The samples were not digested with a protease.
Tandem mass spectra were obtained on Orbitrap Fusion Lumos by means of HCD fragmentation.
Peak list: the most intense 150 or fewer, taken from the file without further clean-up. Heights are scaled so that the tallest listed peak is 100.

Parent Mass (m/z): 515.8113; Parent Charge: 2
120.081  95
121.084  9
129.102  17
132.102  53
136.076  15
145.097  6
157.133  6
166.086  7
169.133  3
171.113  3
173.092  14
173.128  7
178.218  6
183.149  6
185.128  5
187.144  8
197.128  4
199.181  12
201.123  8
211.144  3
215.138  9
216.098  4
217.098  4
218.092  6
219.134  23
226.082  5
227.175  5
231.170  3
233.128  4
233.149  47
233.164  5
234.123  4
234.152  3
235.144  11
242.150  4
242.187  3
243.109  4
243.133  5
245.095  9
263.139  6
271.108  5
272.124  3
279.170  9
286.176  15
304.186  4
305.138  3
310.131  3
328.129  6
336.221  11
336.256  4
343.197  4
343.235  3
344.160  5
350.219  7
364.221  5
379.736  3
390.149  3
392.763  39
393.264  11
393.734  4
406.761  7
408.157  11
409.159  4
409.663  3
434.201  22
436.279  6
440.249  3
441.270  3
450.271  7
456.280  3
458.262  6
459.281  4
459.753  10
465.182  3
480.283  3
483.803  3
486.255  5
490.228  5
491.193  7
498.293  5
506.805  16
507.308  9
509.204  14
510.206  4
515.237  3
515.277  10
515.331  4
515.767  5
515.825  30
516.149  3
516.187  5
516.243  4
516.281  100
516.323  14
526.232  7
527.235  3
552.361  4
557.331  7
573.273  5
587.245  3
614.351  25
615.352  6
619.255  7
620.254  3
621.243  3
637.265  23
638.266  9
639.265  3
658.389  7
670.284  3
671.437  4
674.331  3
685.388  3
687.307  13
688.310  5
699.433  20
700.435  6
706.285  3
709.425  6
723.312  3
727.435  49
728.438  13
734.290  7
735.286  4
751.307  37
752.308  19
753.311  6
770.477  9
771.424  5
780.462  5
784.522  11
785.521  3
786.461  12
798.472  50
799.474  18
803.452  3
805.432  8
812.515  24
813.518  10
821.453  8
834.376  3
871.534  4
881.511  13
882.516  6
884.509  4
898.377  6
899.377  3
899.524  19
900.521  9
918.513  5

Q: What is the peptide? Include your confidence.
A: KLTDVGIATL - near certain, 99%

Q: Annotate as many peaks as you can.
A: 132.102 y1; 798.472 b8; 727.435 b7; 233.149 y2; 614.351 b6; 899.524 b9; 799.474 b8 isotope; 506.805 precursor-H2O++; 286.176 y3-H2O; 728.438 b7 isotope; 881.511 b9-H2O; 215.138 y2-H2O; 279.170 b5++; 507.308 precursor-H2O++ isotope; 900.521 b9 isotope; 770.477 a8; 557.331 b5; 458.262 b4; 615.352 b6 isotope; 882.516 b9-H2O isotope; 709.425 b7-H2O; 771.424 y8-H2O; 780.462 b8-H2O; 364.221 b7++; 884.509 y9-H2O; 304.186 y3; 242.150 internal-GIA; 343.197 internal-GIAT; 456.280 y5-H2O; 242.187 b2; 440.249 b4-H2O; 272.124 internal-DVG; 343.235 b3; 234.152 y2 isotope

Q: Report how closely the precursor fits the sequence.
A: A theoretical m/z of 515.8108 puts the error at +1.0 ppm.

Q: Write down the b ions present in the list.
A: b2, b3, b4, b5, b6, b7, b8 and b9.